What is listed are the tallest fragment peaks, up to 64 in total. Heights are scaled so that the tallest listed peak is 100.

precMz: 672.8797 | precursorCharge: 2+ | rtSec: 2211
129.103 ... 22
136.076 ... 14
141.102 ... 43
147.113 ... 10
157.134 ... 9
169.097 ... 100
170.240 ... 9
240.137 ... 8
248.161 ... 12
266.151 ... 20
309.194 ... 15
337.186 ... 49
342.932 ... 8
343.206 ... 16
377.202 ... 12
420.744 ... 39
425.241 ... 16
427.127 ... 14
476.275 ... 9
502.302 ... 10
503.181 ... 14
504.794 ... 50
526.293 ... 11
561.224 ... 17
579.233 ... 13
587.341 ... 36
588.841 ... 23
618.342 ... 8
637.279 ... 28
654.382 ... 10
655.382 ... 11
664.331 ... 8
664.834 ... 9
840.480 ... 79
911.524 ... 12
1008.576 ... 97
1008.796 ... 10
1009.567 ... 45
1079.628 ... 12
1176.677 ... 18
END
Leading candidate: PAPAPAPAPVVETK
Confidence: confident
Mods: none; Elemental formula: C62H101N15O18; Calculated monoisotopic mass: 1343.7449 Da; Mass error: -0.0 ppm; Matched intensity: 70%; Cleavage: one end was not made by the enzyme
Peak annotations:
169.10  b2
1008.58  y10
840.48  y8
504.79  y10^2
337.19  b4
141.10  a2
420.74  y8^2
588.84  y12^2
129.10  y1-18
266.15  b3
1176.68  y12
425.24  internal PVVE
309.19  a4
911.52  y9
1079.63  y11
248.16  y2
377.20  y3
526.29  internal PVVET
654.38  y6-18
147.11  y1
476.28  y4
240.14  internal APA

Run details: The proteins were cleaved with trypsin. Acquisition: HCD on LTQ Orbitrap Elite.